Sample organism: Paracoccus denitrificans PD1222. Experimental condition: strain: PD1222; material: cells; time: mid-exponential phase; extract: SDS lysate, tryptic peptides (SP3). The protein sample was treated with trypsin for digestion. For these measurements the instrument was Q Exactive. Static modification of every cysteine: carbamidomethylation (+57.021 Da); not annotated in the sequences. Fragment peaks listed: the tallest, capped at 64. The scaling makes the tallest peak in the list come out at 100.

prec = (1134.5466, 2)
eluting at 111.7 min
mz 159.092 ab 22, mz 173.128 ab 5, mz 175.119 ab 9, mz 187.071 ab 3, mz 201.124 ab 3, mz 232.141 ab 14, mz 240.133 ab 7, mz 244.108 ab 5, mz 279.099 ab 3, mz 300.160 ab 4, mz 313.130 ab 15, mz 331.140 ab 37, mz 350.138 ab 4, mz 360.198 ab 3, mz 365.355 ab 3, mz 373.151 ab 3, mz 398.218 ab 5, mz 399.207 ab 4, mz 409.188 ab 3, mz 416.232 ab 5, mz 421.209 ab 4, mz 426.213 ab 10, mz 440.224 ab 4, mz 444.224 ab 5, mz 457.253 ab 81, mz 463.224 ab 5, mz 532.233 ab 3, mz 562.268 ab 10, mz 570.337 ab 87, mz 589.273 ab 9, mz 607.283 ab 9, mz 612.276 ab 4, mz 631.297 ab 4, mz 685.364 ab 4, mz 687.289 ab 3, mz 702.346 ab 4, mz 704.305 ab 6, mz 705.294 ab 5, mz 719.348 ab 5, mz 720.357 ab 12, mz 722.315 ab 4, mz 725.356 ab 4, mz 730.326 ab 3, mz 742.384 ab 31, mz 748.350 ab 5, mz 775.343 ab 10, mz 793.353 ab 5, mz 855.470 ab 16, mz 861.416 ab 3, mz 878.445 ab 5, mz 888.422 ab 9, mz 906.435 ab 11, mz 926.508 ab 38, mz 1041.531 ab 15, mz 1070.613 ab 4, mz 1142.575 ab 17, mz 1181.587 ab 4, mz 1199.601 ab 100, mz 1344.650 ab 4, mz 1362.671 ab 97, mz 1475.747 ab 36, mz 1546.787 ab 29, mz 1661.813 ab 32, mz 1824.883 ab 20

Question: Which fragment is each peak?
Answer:
159.09  Imm-W
173.13  SL-28 internal
175.12  y1
187.07  DA internal
201.12  SL internal
232.14  y2
244.11  b2
279.10  YD internal
313.13  b3-18
331.14  b3
350.14  YDA internal
360.20  y3
416.23  a4
421.21  GSLY internal
426.21  b4-18
440.22  y4-17
444.22  b4
457.25  y4
570.34  y5
589.27  b5-18
607.28  b5
685.36  y6
704.31  b6-18
722.32  b6
725.36  y7-17
742.38  y7
775.34  b7-18
793.35  b7
855.47  y8
878.45  a8
888.42  b8-18
906.44  b8
926.51  y9
1041.53  y10
1142.58  y11
1181.59  y12-18
1199.60  y12
1344.65  y13-18
1362.67  y13
1475.75  y14
1546.79  y15
1661.81  y16
1824.88  y17

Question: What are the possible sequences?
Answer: WGSLYDALYGTDALGDLPQGR, probability 0.99